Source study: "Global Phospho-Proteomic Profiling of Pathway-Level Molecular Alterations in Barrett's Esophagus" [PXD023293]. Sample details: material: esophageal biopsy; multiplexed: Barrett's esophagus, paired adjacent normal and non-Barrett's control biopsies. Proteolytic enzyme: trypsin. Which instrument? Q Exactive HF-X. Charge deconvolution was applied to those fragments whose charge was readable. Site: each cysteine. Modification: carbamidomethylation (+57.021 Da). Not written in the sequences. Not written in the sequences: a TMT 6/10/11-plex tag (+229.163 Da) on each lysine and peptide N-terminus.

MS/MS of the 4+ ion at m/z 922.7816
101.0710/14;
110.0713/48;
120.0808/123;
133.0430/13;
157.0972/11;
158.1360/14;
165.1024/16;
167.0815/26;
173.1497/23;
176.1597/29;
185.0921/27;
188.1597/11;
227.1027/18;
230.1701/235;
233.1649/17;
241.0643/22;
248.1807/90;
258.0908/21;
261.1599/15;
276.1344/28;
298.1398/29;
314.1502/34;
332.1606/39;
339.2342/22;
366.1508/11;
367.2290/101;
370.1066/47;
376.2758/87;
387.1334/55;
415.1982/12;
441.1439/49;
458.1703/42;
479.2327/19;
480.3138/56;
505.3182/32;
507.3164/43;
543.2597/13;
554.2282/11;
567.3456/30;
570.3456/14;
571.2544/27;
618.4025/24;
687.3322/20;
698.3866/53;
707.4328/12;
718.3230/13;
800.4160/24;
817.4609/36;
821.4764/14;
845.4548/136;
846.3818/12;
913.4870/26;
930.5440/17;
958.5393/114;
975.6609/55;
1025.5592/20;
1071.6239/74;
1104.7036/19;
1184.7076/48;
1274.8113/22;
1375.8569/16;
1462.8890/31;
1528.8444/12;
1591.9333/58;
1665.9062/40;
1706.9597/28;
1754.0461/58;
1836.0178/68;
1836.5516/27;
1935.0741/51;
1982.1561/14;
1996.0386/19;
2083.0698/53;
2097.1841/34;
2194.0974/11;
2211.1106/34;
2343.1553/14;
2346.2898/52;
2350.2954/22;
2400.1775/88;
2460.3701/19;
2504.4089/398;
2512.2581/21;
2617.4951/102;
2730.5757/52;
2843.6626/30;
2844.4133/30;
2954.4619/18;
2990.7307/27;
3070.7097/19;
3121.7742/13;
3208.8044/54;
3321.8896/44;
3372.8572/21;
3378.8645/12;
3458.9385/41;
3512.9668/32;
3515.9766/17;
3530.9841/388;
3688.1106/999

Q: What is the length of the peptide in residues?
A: 24 residues in total.

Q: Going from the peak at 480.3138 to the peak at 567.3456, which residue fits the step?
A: Observed difference: 87.0318. Matching residue: serine (S). Residue mass: 87.0320.

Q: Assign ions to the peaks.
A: y1 +K at 376.2758, y2 +E at 505.3182, y3 +I at 618.4025, y4 +K at 975.6609, y5 +E at 1104.7036, y7 +GL at 1274.8113, y8 +T at 1375.8569, y9 +S at 1462.8890, y10 +E at 1591.9333, y11 +D at 1706.9597, y12 +E at 1836.0178, y13 +V at 1935.0741, y14²⁺ +D at 1025.5592, y16 +PK at 2504.4089, y17 +L at 2617.4951, y18 +L at 2730.5757, y19 +I at 2843.6626, y20 +F at 2990.7307, y21 +M at 3121.7742, y22 +S at 3208.8044, y23 +L at 3321.8896, b1 +H at 367.2290, b2 +L at 480.3138, b3 +S at 567.3456, b4 +M at 698.3866, b5 +F at 845.4548, b6 +I at 958.5393, b7 +L at 1071.6239, b8 +L at 1184.7076, b11 +PKD at 1754.0461, b13 +VE at 1982.1561, b14 +D at 2097.1841, b21 at 3070.7097, a1 at 339.2342, a5 at 817.4609, a6 at 930.5440, precursor at 3688.1106, int FI-CO at 233.1649, int FI at 261.1599, int SMF at 366.1508, int LSMF at 479.2327, int PKD at 570.3456, int PKDVED at 913.4870, imm H at 110.0713, imm F at 120.0808, whole tag at 230.1701

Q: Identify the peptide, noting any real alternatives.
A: HLSMFILLPKDVEDESTGLEKIEK
Certainty: confident
Other contenders: n/a

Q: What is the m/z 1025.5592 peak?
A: m/z 1025.5592 is labelled y14²⁺, which refers to the last 14 residues (DVEDESTGLEKIEK), charge 2+.

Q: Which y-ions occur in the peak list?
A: y1, y2, y3, y4, y5, y7, y8, y9, y10, y11, y12, y13, y14, y16, y17, y18, y19, y20, y21, y22 and y23.